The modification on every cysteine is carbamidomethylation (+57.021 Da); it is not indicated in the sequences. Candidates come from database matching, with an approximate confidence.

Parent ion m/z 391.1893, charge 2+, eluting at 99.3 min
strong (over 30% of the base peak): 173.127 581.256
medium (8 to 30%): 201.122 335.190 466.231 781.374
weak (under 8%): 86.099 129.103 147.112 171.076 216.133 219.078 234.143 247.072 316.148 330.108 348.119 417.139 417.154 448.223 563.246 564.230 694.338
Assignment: SLDMTSK
Certainty: 99%
Error: -6.0 ppm; Share of listed intensity explained: 97%; Backbone bonds with an ion: 6 of 6; Stretches of unproven order: none
Peak labels:
* 581.256 = y5
* 173.127 = a2
* 201.122 = b2
* 781.374 = prec
* 466.231 = y4
* 335.190 = y3
* 234.143 = y2
* 694.338 = y6
* 563.246 = y5-18
* 316.148 = b3
* 247.072 = DM internal
* 219.078 = DM-28 internal
* 216.133 = y2-18
* 448.223 = y4-18
* 129.103 = y1-18
* 330.108 = DMT-18 internal
* 564.230 = y5-17
* 147.112 = y1
* 348.119 = DMT internal

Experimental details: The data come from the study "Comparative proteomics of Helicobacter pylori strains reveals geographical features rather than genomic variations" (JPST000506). Experimental condition: organism: Helicobacter pylori. The peptides come from proteins digested with trypsin.